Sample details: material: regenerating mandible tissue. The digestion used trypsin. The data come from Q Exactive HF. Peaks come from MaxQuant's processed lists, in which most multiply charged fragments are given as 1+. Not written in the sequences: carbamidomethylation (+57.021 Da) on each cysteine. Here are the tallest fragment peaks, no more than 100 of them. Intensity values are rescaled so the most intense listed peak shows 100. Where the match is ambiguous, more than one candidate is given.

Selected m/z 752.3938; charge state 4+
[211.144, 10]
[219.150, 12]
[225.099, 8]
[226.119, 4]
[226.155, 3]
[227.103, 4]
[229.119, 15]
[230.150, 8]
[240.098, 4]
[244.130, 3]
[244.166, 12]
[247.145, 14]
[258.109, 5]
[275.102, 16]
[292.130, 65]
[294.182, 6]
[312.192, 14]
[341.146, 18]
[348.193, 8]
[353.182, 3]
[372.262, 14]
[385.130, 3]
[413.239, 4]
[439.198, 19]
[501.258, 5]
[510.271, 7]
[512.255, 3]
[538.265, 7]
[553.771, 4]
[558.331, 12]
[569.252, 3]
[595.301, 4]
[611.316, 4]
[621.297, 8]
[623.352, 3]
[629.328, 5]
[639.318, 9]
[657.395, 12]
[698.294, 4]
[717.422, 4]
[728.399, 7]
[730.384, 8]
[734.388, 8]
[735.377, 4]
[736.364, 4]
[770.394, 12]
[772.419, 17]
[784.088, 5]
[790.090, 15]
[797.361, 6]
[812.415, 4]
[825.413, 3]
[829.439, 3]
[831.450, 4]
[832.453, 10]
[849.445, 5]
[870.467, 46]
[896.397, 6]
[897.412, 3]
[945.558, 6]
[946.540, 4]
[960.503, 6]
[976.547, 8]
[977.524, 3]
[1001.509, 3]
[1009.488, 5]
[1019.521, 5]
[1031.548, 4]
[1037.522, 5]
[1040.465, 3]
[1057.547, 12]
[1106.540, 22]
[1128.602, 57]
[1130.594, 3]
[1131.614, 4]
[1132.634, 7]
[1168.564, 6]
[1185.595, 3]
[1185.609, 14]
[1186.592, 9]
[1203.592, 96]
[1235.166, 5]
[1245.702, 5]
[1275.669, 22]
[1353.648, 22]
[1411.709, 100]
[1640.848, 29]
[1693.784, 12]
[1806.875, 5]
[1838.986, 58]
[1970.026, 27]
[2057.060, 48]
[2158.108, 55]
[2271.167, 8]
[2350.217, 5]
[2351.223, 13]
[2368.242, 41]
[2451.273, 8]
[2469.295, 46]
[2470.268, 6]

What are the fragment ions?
[(211.144, "int(PL)"), (219.150, "int(FV-CO)"), (226.119, "int(PQ)"), (226.155, "y2-H2O"), (229.119, "int(EV)"), (230.150, "int(TK)"), (240.098, "int(QE-H2O)"), (244.130, "int(DK)"), (244.166, "y2"), (247.145, "int(FV)"), (258.109, "int(QE)"), (275.102, "b2-NH3"), (292.130, "b2"), (294.182, "int(TPL-H2O)"), (312.192, "int(TPL)"), (348.193, "int(FVT)"), (353.182, "y10³⁺"), (372.262, "y3"), (413.239, "int(TPLT)"), (439.198, "b3"), (510.271, "a4"), (538.265, "b4"), (558.331, "y5"), (611.316, "a5"), (621.297, "b5-H2O"), (639.318, "b5"), (657.395, "y6"), (736.364, "b6"), (770.394, "y14²⁺"), (772.419, "y7"), (790.090, "y22³⁺"), (812.415, "y15-NH3²⁺"), (831.450, "b7-H2O"), (849.445, "b7"), (870.467, "y16²⁺"), (1019.521, "b9-H2O"), (1037.522, "b9"), (1057.547, "y10"), (1168.564, "b10"), (1186.592, "y11"), (1235.166, "y23²⁺"), (1275.669, "y24-H2O²⁺"), (1411.709, "y13"), (1640.848, "y15"), (1838.986, "y17"), (1970.026, "y18"), (2057.060, "y19"), (2158.108, "y20"), (2271.167, "y21"), (2350.217, "y22-H2O"), (2351.223, "y22-NH3"), (2368.242, "y22"), (2451.273, "y23-H2O"), (2469.295, "y23")]

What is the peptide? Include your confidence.
YQFVTPLTSMVVTKPQEGEVDVADKPK
Estimated probability: 99%

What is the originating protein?
Uncharacterized protein isoform X1 (itih3b.2, A0A8M6Z906), residues 570 to 596.

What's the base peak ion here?
m/z 1411.709 is labelled y13, which refers to the last 13 residues (PQEGEVDVADKPK), charge 1+.

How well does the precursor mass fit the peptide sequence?
The expected m/z is 752.3928, making the error +1.4 ppm.